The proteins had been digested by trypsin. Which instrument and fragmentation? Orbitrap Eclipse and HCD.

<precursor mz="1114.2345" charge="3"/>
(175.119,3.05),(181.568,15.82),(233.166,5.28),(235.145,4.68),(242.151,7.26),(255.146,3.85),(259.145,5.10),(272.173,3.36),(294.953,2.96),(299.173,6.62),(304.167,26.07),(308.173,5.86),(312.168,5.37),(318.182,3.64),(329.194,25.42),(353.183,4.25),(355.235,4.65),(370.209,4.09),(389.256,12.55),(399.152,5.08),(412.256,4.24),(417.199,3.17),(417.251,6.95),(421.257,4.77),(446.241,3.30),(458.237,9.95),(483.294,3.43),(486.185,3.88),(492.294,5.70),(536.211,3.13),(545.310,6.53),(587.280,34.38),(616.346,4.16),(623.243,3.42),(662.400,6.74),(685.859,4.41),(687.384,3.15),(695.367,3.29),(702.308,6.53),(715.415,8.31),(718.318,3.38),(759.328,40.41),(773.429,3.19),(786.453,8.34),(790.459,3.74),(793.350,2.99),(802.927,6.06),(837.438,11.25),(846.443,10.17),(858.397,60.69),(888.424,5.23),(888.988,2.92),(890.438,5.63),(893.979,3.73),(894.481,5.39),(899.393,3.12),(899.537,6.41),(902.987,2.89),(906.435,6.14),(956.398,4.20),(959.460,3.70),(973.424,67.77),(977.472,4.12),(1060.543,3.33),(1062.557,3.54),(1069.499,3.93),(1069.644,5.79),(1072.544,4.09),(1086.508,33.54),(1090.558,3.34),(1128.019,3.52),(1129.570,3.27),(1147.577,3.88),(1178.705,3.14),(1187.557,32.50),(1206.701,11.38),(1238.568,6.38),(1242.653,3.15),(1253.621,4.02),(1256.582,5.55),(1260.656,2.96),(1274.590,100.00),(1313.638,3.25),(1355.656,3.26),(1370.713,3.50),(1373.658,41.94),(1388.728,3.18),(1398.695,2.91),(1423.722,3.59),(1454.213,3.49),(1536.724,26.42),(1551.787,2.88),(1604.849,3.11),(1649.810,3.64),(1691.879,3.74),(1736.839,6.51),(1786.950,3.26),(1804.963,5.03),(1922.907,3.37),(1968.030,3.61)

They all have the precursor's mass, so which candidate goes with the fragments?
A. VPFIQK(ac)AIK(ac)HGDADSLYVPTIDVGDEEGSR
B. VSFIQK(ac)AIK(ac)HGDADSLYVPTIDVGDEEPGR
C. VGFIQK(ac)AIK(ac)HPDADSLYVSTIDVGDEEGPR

Candidate C.

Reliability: 90%
What each peak is:
175.119	y1+
242.151	int. IQ
255.146	y2-NH3+
272.173	y2+
299.173	int. QK(ac)
304.167	b3+
308.173	int. K(ac)H
312.168	y3-NH3+
318.182	int. GFI
329.194	y3+
355.235	int. K(ac)AI
370.209	int. QK(ac)A
389.256	a4+
399.152	int. PDAD
412.256	int. IQK(ac)
417.199	int. STID
417.251	b4+
421.257	int. IK(ac)H
446.241	int. GFIQ
458.237	y4+
483.294	int. IQK(ac)A
486.185	int. PDADS
492.294	int. AIK(ac)H
545.310	b5+
587.280	y5+
702.308	y6+
715.415	b6+
759.328	y7+
786.453	b7+
802.927	b14++
837.438	b15-H2O++
846.443	b15++
858.397	y8+
893.979	b16-H2O++
894.481	b16-H2O++ iso1
899.537	b8+
902.987	b16++
956.398	y9-NH3+
973.424	y9+
1069.644	b9+
1086.508	y10+
1128.019	y21-NH3++
1178.705	a10+
1187.557	y11+
1206.701	b10+
1256.582	y12-H2O+
1274.590	y12+
1313.638	y24++
1355.656	y13-H2O+
1373.658	y13+
1398.695	y25++
1454.213	y26-NH3++
1536.724	y14+
1604.849	b14+
1649.810	y15+
1691.879	b15+
1736.839	y16+
1786.950	b16-H2O+
1804.963	b16+
1922.907	y18+
1968.030	b17+